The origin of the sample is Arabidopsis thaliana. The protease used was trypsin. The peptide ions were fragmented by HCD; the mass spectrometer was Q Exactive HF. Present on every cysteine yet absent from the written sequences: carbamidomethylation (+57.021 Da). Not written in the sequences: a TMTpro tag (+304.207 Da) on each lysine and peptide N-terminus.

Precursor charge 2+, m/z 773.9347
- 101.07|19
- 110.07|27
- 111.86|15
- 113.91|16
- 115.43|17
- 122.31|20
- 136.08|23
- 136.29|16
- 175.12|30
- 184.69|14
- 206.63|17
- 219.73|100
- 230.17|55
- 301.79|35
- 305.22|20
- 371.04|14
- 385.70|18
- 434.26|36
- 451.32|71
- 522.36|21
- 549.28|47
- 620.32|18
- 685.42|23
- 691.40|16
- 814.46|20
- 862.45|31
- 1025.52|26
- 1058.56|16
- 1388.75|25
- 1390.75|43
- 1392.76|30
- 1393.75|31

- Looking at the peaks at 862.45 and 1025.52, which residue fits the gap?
  The peaks are 163.07 apart, matching tyrosine (Y) with residue mass 163.06.

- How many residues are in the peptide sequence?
  Number of residues: 8.

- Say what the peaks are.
  451.32 [y1], 549.28 [b2], 434.26 [b1], 862.45 [b5], 1025.52 [b6], 685.42 [y3], 136.08 [imm(Y)], 522.36 [y2], 305.22 [tag ion], 814.46 [y4], 620.32 [b3]

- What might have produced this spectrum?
  #1 EDAIEYAK (prob. 99%)

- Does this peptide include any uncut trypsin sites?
  None present.

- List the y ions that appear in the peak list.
  y1, y2, y3 and y4.

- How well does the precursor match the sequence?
  Referenced to the computed m/z of 773.9341, the error is +0.8 ppm.

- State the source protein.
  Argininosuccinate synthase, chloroplastic (At4g24830, Q9SZX3), residues 248 to 255; the same sequence is also encoded elsewhere (other genes: 1).